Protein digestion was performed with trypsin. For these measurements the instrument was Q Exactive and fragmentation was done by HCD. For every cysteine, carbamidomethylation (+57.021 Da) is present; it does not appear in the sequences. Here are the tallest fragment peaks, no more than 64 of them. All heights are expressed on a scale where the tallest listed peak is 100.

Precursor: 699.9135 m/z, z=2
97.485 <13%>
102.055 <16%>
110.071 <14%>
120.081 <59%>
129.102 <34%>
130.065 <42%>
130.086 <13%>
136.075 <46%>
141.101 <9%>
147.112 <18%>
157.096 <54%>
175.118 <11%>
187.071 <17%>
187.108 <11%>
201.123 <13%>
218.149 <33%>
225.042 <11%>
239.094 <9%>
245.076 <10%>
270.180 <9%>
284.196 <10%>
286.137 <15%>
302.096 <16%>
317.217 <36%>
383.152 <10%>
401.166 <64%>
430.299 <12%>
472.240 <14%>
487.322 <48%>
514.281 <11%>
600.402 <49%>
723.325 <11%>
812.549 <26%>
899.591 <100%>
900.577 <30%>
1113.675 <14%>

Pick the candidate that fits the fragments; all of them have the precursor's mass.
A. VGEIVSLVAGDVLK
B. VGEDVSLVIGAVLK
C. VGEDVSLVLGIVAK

Best fit: C

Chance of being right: 99%
Interpreted peaks: 102.055 (immonium E); 129.102 (a2); 130.086 (y1-NH3); 147.112 (y1); 157.096 (b2); 187.071 (int(GE)); 187.108 (int(VS)); 201.123 (y2-NH3); 218.149 (y2); 245.076 (int(ED)); 270.180 (int(VLG)); 284.196 (int(LGI)); 286.137 (b3); 302.096 (int(GED)); 317.217 (y3); 383.152 (b4-H2O); 401.166 (b4); 430.299 (y4); 487.322 (y5); 600.402 (y6); 812.549 (y8); 899.591 (y9); 1113.675 (y11)